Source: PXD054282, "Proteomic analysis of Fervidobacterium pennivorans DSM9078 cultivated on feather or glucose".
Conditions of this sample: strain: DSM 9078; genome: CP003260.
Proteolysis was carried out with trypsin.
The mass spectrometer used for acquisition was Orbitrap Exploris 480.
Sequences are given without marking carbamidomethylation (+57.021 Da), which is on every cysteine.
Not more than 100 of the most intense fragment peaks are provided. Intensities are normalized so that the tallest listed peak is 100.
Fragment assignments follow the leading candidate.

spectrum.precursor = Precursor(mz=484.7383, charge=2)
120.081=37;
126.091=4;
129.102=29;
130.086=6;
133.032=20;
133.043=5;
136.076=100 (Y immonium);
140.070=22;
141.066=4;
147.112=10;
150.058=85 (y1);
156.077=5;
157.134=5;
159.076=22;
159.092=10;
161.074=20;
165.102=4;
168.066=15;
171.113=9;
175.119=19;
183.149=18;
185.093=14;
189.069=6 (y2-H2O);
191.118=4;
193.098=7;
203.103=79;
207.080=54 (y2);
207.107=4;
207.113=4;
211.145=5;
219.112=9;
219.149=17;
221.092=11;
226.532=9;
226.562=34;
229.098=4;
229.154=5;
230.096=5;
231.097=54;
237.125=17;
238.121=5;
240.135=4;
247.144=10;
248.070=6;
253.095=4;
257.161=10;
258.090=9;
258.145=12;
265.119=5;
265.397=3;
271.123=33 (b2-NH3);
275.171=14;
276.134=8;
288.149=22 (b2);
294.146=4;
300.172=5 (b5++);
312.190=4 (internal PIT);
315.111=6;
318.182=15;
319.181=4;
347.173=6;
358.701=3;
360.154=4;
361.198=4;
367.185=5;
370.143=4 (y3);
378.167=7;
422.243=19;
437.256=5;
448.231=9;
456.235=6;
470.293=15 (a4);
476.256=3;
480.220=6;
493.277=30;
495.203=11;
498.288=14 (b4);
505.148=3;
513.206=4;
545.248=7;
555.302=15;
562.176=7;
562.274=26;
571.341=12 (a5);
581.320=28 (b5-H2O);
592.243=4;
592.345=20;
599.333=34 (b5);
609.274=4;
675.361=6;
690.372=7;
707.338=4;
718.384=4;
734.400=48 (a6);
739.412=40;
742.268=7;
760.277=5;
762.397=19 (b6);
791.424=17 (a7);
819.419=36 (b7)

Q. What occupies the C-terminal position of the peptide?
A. Residue: methionine (M).

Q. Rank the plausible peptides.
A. MRPITYGM [high]

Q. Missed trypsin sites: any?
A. No site was missed.

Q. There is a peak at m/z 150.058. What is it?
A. Assignment for m/z 150.058: y1, i.e. the last residue (M), charge 1+.

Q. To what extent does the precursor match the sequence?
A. Error +0.1 ppm vs. calculated m/z 484.7382.